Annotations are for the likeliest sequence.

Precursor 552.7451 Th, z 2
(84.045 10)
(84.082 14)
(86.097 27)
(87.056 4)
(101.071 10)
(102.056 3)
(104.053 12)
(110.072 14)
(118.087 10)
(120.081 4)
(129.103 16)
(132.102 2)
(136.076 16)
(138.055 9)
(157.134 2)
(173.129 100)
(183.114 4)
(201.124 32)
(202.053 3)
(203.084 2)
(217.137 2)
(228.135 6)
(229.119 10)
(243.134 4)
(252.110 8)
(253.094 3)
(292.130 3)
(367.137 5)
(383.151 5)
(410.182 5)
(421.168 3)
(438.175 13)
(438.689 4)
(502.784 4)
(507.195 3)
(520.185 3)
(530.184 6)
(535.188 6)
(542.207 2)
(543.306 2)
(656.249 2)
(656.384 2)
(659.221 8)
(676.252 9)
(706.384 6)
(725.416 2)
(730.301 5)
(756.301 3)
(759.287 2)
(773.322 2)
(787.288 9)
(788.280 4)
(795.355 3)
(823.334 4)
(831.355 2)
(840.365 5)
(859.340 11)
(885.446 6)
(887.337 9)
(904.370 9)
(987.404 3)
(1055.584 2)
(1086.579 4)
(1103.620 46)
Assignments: imm. E-H2O 84.045, imm. L/I 86.097, imm. N 87.056, imm. Q 101.071, imm. E 102.056, imm. M 104.053, imm. H 110.072, y1 118.087, a2 173.129, b2-H2O 183.114, b2 201.124, y2-H2O 228.135, y2-NH3 229.119, int. NH 252.110, int. MNH 383.151, b7-H2O 2+ 421.168, int. MNHM[Oxidation] 530.184, int. HM[Oxidation]EQ 542.207, b6 730.301, y6-NH3 756.301, y6 773.322, a7 831.355, y7-CH4SO 840.365, b7 859.340, y7-NH3 887.337, y7 904.370, b8 987.404
Top candidate: SLMNHM[Oxidation]EQV
Match confidence: very strong, 98%
PTMs: oxidation on M6
Calculated monoisotopic mass: 1103.4740 Da
Precursor mass error: +1.5 ppm
Matched intensity: 57%
Backbone bonds with an ion: 5 of 8
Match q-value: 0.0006
Protein: Zinc finger protein 521 (ZNF521, Q96K83)
Protein positions: 295-303
Stretches of unproven order: S1-L2, N4-M6

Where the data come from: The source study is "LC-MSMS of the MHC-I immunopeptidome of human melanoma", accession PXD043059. organism=Homo sapiens. Sample conditions: extract: MHC class I immunoprecipitated peptides. The workflow contained no protease digestion step. Source instrument: orbitrap.